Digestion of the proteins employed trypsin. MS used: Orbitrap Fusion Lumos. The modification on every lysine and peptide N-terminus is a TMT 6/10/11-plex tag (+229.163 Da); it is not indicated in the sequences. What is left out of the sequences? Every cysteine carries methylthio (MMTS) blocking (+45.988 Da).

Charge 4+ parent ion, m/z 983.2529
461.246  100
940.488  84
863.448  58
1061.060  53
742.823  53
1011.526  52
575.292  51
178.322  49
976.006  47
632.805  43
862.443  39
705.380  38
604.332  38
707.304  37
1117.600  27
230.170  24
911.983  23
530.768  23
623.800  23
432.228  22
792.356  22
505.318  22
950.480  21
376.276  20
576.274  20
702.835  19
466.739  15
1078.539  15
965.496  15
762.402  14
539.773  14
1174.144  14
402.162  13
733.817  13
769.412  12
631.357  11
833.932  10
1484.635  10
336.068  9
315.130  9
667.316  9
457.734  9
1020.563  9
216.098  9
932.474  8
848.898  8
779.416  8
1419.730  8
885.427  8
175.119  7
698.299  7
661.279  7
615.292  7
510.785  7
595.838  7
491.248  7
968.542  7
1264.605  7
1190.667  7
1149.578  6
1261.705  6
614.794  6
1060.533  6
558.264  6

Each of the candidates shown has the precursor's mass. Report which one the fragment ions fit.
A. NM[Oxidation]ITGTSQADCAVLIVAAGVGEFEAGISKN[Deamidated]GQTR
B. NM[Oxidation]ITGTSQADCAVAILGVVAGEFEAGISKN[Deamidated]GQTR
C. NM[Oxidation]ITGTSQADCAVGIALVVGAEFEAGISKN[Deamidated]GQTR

A fits best. Matches (b and y ions) = 29 for A, 24 for B and 22 for C.

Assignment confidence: 0.98
What each peak is: 175.12 [y_1], 216.10 [internal SQ], 230.17 [tag ion], 315.13 [internal QAD], 336.07 [internal ADC], 402.16 [internal SQAD], 461.25 [y_4], 491.25 [b_2], 510.79 [y_7++], 558.26 [y_5-H2O], 576.27 [y_5], 595.84 [y_9++], 604.33 [b_3], 631.36 [y_10++], 705.38 [b_4], 762.40 [b_5], 769.41 [y_12++], 833.93 [y_13++], 862.44 [y_14++], 863.45 [b_6], 911.98 [y_15++], 932.47 [b_7-H2O], 940.49 [y_16++], 950.48 [b_7], 976.01 [y_17++], 1011.53 [y_18++], 1020.56 [y_7], 1060.53 [b_8-H2O], 1061.06 [y_19++], 1078.54 [b_8], 1117.60 [y_20++], 1149.58 [b_9], 1174.14 [y_21++], 1190.67 [y_9], 1261.71 [y_10], 1264.61 [b_10], 1484.64 [b_12]